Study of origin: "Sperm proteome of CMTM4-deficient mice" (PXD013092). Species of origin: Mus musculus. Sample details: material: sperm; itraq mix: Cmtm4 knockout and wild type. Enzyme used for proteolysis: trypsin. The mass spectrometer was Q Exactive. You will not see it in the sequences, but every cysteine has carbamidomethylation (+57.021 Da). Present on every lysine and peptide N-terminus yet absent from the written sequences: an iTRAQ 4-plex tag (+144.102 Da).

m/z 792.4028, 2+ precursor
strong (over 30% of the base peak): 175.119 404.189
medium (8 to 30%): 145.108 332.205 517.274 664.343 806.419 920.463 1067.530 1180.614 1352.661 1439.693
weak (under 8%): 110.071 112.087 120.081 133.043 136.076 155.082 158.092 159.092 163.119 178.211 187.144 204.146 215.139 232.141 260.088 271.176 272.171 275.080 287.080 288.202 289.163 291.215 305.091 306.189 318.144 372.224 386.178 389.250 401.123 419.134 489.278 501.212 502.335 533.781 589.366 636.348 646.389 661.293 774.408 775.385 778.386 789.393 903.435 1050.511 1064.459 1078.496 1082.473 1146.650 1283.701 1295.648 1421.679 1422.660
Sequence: SGDLFNCGSLTIR
P(correct): 99%
Next best: none close
Mods: only the fixed ones
Chemical formula: C64[13C]3H110N19[15N]O22S
Monoisotopic mass: 1582.7895 Da
Mass error: +1.0 ppm
Intensity explained: 79%
Cleavages seen: 12 of 12
Organism: Mus musculus
Order taken from the database: none
Assigned peaks: 404.189: b(3) | 175.119: y(1) | 517.274: b(4) | 1180.614: y(10) | 920.463: y(8) | 1067.530: y(9) | 145.108: tag ion | 664.343: b(5) | 806.419: y(7) | 1352.661: y(12) | 646.389: y(6) | 232.141: b(1) | 158.092: y(1)-NH3 | 778.386: b(6) | 187.144: int(LT-CO) | 288.202: y(2) | 204.146: a(1) | 120.081: F immonium | 389.250: y(3) | 305.091: int(CGS) | 275.080: int(NC) | 489.278: a(4) | 636.348: a(5) | 271.176: y(2)-NH3 | 1082.473: b(9) | 215.139: int(LT) | 903.435: y(8)-NH3 | 289.163: b(2) | 1295.648: y(11) | 502.335: y(4) | 1064.459: b(9)-H2O | 419.134: int(NCGS) | 287.080: int(CGS-H2O) | 372.224: y(3)-NH3 | 133.043: C(cam) immonium | 789.393: y(7)-NH3 | 386.178: b(3)-H2O | 112.087: R-NH3 immonium | 1050.511: y(9)-NH3 | 589.366: y(5)